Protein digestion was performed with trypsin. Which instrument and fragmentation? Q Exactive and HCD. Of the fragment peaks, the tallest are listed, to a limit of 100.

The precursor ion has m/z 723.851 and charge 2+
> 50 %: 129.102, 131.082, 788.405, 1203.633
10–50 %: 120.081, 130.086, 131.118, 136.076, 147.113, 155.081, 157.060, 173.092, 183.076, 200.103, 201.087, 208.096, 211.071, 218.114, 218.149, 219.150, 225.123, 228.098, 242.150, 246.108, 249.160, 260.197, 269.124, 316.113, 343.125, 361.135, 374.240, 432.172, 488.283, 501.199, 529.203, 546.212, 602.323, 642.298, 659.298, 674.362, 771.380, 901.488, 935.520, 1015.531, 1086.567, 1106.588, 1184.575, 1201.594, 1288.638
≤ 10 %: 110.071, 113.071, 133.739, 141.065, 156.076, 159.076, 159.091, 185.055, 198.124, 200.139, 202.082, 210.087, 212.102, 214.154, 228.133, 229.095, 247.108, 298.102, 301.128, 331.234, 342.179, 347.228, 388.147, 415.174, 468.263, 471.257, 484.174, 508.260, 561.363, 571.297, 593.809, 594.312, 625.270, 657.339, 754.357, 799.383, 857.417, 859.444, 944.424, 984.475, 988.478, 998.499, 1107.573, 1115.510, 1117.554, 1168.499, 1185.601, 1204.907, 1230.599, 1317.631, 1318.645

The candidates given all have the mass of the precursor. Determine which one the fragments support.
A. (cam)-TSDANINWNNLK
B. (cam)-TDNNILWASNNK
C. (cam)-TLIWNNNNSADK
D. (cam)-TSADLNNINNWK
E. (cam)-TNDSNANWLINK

A, namely (cam)-TSDANINWNNLK. Looking at matched b and y ions, we get 17 for A, 4 for B, 3 for C, 11 for D and 5 for E.

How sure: 0.90
Fragment ions:
y1-H2O+ 129.102
y1-NH3+ 130.086
a1+ 131.082
y1+ 147.113
b1+ 159.076
immonium W 159.091
int NI-CO 200.139
a2+ 218.114
b2-H2O+ 228.098
int NI 228.133
int NN 229.095
b2+ 246.108
y2+ 260.197
int NW 301.128
int NIN 342.179
b3-H2O+ 343.125
b3+ 361.135
y3+ 374.240
int SDAN 388.147
int NWN 415.174
b4+ 432.172
y4-NH3+ 471.257
y4+ 488.283
b5+ 546.212
y5-NH3+ 657.339
b6+ 659.298
y5+ 674.362
y6-NH3+ 771.380
y6+ 788.405
y7+ 901.488
y8-NH3+ 998.499
y8+ 1015.531
y9+ 1086.567
y10-NH3+ 1184.575
y10+ 1201.594
y11+ 1288.638